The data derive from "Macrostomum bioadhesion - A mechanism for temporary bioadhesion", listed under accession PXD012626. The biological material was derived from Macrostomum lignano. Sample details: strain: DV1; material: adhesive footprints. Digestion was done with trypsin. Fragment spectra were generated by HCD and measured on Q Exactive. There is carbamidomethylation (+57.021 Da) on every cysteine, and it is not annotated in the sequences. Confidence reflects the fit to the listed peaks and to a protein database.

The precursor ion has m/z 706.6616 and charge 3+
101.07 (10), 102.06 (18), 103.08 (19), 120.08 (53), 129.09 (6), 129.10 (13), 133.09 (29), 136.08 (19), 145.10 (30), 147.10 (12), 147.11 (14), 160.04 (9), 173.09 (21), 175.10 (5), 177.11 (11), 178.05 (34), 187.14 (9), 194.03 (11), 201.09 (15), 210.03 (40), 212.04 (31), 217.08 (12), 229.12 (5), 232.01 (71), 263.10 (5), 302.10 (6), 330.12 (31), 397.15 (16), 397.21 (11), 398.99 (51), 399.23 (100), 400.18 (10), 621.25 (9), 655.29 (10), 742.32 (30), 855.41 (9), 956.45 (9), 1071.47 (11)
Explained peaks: 147.11 = y1 +K | 397.21 = y3 +SY | 655.29 = y5 +EE | 742.32 = y6 +S | 855.41 = y7 +L | 956.45 = y8 +T | 1071.47 = y9 +D | 173.09 = b2 +TA | 621.25 = b6 | 129.10 = y1-H2O | 145.10 = a2 | 302.10 = int(DDA) | 102.06 = E immonium | 120.08 = F immonium | 136.08 = Y immonium
Ranked matches: {"TAFDDAIAELDTLSEESYK": "99%"}
PTMs: none
Chemical formula: C92H140N20O37
Monoisotopic mass: 2116.9688 Da
Precursor mass error: -2.8 ppm
Explained intensity: 33%
Cleavages seen: 9 of 18